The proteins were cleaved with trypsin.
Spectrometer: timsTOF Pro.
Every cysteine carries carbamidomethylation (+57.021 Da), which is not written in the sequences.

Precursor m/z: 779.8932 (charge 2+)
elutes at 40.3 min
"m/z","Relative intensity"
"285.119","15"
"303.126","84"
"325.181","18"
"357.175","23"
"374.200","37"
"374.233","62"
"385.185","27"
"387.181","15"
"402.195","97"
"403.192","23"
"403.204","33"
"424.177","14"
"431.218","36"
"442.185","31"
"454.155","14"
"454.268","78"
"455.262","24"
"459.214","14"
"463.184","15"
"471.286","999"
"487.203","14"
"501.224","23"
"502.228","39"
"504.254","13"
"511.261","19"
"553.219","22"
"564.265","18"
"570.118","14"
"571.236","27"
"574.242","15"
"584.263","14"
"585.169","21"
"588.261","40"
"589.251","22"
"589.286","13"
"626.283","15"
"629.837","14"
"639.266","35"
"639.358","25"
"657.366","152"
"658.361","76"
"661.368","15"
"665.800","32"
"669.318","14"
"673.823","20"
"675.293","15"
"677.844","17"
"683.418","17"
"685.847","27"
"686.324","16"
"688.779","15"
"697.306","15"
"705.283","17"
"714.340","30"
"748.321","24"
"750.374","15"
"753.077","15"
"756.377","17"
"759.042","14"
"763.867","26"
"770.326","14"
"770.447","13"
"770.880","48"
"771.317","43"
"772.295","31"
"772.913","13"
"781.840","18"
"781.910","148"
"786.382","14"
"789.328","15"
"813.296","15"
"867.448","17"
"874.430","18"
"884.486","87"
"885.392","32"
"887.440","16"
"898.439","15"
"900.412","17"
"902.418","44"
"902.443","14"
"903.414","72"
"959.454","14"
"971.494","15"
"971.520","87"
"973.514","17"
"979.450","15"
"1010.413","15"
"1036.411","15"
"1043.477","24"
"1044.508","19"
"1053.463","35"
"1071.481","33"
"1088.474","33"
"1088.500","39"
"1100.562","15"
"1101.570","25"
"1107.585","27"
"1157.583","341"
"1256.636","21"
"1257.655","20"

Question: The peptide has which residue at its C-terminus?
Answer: It is lysine (K).

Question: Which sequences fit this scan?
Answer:
#1 TSNVGESNLWPLNK (99%)

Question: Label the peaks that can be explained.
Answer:
y3 374.233
y4 471.286
y5 657.366
y6 770.447
y7 884.486
y8 971.520
y9 1100.562
y10 1157.583
y11 1256.636
y12 2+ 685.847
b3 303.126
b4 402.195
b5 459.214
b6 588.261
b7 675.293
b8 789.328
b9 902.418
b10 1088.500
y4-NH3 454.268
y7-NH3 867.448
b3-H2O 285.119
b5-NH3 442.185
b6-NH3 571.236
b8-H2O 771.317
b8-NH3 772.295
b9-NH3 885.392
b10-NH3 1071.481
a4 374.200
a5 431.218
p-H2O 2+ 770.880
int. PLN 325.181
int. NLWP 511.261

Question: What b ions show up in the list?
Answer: b3, b4, b5, b6, b7, b8, b9 and b10.

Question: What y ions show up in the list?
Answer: y3, y4, y5, y6, y7, y8, y9, y10, y11 and y12.